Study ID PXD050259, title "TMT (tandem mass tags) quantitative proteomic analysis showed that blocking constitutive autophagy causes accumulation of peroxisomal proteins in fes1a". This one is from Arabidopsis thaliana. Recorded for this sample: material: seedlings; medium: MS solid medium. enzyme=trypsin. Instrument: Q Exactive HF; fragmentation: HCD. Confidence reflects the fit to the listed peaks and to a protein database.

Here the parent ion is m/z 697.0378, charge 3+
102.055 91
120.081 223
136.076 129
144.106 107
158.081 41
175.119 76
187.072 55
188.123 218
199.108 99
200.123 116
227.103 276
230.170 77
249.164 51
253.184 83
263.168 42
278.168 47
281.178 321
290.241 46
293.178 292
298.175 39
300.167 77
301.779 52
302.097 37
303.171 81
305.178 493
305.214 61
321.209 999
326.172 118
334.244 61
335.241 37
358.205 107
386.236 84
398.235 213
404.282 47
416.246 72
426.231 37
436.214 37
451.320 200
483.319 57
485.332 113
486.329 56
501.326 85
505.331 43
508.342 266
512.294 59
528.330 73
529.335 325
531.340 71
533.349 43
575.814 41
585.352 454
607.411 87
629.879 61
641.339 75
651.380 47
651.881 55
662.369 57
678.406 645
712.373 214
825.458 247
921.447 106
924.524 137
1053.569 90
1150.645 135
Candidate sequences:
1. [TMTpro]-EVESDGFGEDLVGK[TMTpro]	90%
Precursor error: +2.1 ppm
Share of listed intensity explained: 14%
Bond coverage: 5 of 13
Measured neutral mass: 2088.092 Da
Residues the ladder does not order: E1-E3, S4-G6, F7-L11
Peaks accounted for: {"451.320": "y1", "508.342": "y2", "607.411": "y3", "662.369": "b3", "921.447": "b6", "1150.645": "y8-H2O", "505.331": "a2", "102.055": "Imm-E", "120.081": "Imm-F", "305.214": "whole tag"}